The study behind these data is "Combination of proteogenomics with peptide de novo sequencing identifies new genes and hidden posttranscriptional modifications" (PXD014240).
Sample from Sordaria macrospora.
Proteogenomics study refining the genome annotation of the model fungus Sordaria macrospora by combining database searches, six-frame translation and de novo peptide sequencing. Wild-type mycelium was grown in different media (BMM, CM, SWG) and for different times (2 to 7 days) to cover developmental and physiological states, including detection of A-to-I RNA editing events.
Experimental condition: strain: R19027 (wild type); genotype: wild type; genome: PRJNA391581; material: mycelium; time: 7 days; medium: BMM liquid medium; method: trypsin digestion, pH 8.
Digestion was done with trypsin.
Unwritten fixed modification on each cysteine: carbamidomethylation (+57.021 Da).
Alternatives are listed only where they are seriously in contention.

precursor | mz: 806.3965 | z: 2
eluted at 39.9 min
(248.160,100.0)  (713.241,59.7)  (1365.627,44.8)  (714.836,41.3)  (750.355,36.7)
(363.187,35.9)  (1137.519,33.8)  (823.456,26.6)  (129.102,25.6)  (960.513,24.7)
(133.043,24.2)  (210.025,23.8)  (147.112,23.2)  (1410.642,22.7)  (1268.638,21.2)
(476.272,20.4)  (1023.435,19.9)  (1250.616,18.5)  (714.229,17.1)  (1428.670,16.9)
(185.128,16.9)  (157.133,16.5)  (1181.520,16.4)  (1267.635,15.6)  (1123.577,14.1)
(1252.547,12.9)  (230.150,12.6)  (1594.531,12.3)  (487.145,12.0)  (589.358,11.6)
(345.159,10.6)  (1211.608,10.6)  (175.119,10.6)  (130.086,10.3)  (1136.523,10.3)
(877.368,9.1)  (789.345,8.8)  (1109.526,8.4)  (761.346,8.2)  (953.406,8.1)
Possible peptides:
- IACGSYHSFIIDTK 0.99
Modifications: only the fixed ones
Molecular formula: C72H110N18O22S
Monoisotopic mass: 1610.7763 Da
Mass error: +1.3 ppm
Backbone bonds with an ion: 10 of 13
Organism: Sordaria macrospora
Measured neutral mass: 1610.778 Da
Residues whose order the peaks leave open: I1-A2, G4-S5, S8-F9
Assignments: 129.102 (y1-H2O); 130.086 (y1-NH3); 133.043 (imm(C(cam))); 147.112 (y1); 157.133 (a2); 185.128 (b2); 230.150 (y2-H2O); 248.160 (y2); 345.159 (b3); 363.187 (y3); 476.272 (y4); 589.358 (y5); 823.456 (y7); 960.513 (y8); 1023.435 (b9); 1123.577 (y9); 1136.523 (b10); 1250.616 (y11-NH3); 1267.635 (y11); 1268.638 (y11 13C); 1410.642 (y12-NH3)